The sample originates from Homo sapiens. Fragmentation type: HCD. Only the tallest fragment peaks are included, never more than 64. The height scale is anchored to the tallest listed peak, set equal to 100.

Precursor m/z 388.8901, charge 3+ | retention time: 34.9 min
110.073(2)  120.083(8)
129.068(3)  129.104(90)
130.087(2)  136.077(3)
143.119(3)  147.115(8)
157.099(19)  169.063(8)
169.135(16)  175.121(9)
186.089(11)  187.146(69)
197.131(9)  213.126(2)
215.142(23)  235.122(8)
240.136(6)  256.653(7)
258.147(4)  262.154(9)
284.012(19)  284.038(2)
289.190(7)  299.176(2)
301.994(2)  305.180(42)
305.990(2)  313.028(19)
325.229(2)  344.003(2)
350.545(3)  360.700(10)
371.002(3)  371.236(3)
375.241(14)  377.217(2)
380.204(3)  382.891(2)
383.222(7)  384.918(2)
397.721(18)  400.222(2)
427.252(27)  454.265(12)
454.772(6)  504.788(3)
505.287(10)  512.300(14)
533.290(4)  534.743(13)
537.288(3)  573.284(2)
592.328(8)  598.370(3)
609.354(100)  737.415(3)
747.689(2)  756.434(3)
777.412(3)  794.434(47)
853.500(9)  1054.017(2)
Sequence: GVTLGQPHLSR (99%)
Formula: C50H85N17O15; Monoisotopic mass: 1163.6411 Da; Matched intensity: 73%
Ions assigned: 175.12 is y1+ | 262.15 is y2+ | 375.24 is y3+ | 512.30 is y4+ | 256.65 is y4++ | 609.35 is y5+ | 305.18 is y5++ | 737.42 is y6+ | 794.43 is y7+ | 397.72 is y7++ | 454.27 is y8++ | 504.79 is y9++ | 157.10 is b2+ | 258.15 is b3+ | 371.24 is b4+ | 592.33 is y5-NH3+ | 360.70 is y6-NH3++ | 777.41 is y7-NH3+ | 240.14 is b3-H2O+ | 129.10 is a2+ | 382.89 is prec-H2O+++ | 186.09 is internal GQ | 187.15 is internal TL-CO | 197.13 is internal TL-H2O | 215.14 is internal TL | 235.12 is internal PH | 299.18 is internal LGQ | 400.22 is internal TLGQ | 110.07 is imm H